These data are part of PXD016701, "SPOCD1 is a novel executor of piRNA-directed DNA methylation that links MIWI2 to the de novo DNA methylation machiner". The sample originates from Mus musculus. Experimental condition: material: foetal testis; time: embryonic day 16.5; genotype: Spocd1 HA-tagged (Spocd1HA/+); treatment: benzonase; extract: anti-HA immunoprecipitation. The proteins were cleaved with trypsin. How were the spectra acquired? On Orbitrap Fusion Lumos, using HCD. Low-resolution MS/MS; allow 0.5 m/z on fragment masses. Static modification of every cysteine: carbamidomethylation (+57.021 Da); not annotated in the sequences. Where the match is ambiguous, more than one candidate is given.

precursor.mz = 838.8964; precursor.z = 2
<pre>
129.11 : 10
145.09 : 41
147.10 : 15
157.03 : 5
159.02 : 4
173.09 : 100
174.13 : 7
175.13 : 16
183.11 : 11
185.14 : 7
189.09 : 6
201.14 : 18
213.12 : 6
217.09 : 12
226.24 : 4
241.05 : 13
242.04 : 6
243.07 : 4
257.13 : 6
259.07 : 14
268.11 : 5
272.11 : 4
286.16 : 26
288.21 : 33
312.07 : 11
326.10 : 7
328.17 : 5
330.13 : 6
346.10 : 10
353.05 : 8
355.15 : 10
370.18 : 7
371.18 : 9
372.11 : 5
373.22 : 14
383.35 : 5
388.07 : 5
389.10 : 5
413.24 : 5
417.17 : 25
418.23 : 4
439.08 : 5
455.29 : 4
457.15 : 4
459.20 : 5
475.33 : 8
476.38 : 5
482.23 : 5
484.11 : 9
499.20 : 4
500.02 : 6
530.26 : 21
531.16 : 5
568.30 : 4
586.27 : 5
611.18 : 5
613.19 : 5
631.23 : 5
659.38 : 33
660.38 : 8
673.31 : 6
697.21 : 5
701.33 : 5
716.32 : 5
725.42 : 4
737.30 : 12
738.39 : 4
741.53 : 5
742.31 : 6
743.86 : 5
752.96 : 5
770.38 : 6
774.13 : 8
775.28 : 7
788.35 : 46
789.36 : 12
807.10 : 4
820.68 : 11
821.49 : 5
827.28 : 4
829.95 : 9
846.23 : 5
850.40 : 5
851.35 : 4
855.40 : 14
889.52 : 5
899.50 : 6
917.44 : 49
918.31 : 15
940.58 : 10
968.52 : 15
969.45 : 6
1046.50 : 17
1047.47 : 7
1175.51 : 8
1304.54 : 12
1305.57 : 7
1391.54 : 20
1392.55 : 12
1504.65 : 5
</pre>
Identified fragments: 145.09 is a2 | 157.03 is y1-H2O | 173.09 is b2 | 175.13 is y1 | 268.11 is b3-H2O | 286.16 is b3 | 288.21 is y2 | 355.15 is b4-H2O | 373.22 is b4 | 417.17 is y3 | 418.23 is y3 iso1 | 459.20 is y7^2 | 484.11 is b5-H2O | 530.26 is y4 | 531.16 is y4 iso1 | 613.19 is b6-H2O | 631.23 is b6 | 659.38 is y5 | 660.38 is y5 iso1 | 742.31 is b7-H2O | 752.96 is y12^2 | 770.38 is y6-H2O | 788.35 is y6 | 789.36 is y6 iso1 | 829.95 is precursor-H2O^2 | 899.50 is y7-H2O | 917.44 is y7 | 918.31 is y7 iso1 | 1046.50 is y8 | 1047.47 is y8 iso1 | 1175.51 is y9 | 1304.54 is y10 | 1305.57 is y10 iso1 | 1391.54 is y11 | 1392.55 is y11 iso1 | 1504.65 is y12
Proposed sequence: TALSEEEEEELELR
Est. probability: 0.99
Chemical formula: C69H113N17O31; Matched intensity: 58%; Backbone bonds with an ion: 12 of 13; Source protein: Midasin (Mdn1, A2ANY6); Neutral mass: 1675.778 Da; Residues whose order the peaks leave open: T1-A2